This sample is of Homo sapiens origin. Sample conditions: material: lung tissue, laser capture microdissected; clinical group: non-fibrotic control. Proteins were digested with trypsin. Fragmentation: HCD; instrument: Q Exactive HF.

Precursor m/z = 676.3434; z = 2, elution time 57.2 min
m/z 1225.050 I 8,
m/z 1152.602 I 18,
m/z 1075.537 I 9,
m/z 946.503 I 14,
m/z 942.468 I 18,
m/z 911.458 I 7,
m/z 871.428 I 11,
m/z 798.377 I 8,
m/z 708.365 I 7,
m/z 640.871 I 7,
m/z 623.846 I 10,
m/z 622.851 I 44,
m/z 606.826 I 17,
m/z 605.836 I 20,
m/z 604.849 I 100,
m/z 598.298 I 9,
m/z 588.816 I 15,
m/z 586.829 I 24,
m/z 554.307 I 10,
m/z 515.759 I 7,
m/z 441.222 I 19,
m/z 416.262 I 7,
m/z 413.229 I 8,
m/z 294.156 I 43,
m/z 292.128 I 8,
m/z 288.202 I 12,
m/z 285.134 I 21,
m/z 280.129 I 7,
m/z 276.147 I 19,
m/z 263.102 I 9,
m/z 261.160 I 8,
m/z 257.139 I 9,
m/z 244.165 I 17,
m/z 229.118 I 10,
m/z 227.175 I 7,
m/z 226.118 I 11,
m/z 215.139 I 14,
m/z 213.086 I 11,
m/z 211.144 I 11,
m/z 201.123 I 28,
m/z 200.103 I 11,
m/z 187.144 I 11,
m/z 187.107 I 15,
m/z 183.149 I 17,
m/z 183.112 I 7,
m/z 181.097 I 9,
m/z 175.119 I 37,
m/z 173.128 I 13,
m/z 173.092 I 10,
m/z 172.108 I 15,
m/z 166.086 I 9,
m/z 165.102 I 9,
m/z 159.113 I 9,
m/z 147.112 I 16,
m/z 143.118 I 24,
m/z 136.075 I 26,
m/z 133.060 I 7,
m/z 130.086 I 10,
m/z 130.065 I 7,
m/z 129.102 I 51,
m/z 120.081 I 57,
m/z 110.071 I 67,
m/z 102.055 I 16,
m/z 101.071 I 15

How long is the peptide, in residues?
11 residues in total.

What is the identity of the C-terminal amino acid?
Phenylalanine, F.

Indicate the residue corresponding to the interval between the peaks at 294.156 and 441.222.
That is a gap of 147.066, so it matches phenylalanine (F) (residue mass 147.068).

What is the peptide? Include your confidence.
1. GVHFIFNKENF	0.99

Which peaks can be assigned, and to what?
102.055: immonium E | 110.071: immonium H | 120.081: immonium F | 129.102: a2 | 166.086: y1 | 263.102: y2-NH3 | 276.147: b3-H2O | 280.129: y2 | 294.156: b3 | 413.229: a4 | 441.222: b4 | 554.307: b5 | 598.298: y9²⁺ | 798.377: y6 | 911.458: y7

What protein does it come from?
NADPH oxidase 2 (CYBB, P04839), residues 560 to 570.

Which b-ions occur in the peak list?
b3, b4 and b5.

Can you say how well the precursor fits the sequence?
The m/z calculates to 676.3433, so the error is +0.1 ppm.